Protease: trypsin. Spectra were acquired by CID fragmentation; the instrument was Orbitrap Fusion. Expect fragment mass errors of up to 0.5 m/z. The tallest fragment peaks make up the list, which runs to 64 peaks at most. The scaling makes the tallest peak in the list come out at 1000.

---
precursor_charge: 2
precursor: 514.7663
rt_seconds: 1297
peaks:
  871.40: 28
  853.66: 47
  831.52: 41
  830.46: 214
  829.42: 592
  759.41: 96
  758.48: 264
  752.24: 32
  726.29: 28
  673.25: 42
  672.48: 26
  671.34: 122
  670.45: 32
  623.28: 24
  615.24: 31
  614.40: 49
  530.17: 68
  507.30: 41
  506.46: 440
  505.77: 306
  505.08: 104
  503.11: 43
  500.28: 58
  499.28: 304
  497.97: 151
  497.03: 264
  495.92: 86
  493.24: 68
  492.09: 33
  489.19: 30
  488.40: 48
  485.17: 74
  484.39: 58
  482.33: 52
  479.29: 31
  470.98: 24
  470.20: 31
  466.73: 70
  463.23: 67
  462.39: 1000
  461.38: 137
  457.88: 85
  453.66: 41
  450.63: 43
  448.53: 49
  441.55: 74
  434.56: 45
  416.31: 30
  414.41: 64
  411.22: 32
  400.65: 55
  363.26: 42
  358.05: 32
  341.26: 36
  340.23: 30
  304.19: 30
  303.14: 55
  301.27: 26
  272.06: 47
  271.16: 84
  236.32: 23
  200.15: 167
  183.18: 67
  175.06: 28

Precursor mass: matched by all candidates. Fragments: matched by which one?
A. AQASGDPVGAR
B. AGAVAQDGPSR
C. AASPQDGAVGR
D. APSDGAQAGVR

Answer: A
Count the b and y ions that match: 13 for A, 8 for B, 3 for C and 5 for D.

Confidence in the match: near certain, 99%
Assigned peaks:
  175.06 y1
  303.14 y3
  499.28 y5
  614.40 y6
  671.34 y7
  758.48 y8
  829.42 y9
  200.15 b2
  271.16 b3
  530.17 b6
  726.29 b8
  482.33 y5-NH3
  183.18 b2-NH3
  340.23 b4-H2O
  505.77 parent-H2O(2+)
  500.28 y5 M+1
  672.48 y7 M+1
  759.41 y8 M+1
  830.46 y9 M+1